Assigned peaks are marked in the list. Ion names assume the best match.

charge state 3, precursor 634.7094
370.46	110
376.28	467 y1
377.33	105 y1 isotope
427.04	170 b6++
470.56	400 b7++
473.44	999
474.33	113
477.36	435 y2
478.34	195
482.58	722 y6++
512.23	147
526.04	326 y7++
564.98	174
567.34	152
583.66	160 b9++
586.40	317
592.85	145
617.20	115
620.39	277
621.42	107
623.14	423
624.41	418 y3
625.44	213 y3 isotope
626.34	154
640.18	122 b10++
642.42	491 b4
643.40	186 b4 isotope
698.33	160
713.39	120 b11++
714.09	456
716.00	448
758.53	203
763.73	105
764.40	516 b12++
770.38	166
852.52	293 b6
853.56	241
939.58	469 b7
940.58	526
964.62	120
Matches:
1. (+229.16)-INGQPISPELFTK(+229.16) - 99%
Modifications: a TMT 6/10/11-plex tag on the N-terminus and a TMT 6/10/11-plex tag on K13; Molecular formula: C82[13C]8H146N18[15N]2O24; Monoisotopic mass: 1901.1028 Da; Share of listed intensity explained: 49%; Protein match: Folylpolyglutamate synthase, mitochondrial (FPGS, Q05932); Residues: 142-154; Species: Homo sapiens; Observed mass: 1901.106 Da; Residues whose order the peaks leave open: I1-Q4, P5-I6, P8-E9

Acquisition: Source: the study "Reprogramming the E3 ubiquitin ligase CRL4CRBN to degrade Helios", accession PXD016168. This one is from Homo sapiens. Sample conditions: run type: fraction series; strain: Jurkat; material: cells; health: T-cell acute lymphoblastic leukemia cell line; time: 4 hours; tmt channels: vehicle (DMSO) x3, ALV1 1 µM, ALV2 1 µM; fraction: 8. Protease used: trypsin. Mass spectrometer Orbitrap Fusion Lumos, fragmentation CID. Fragment m/z values are accurate only to about 0.5.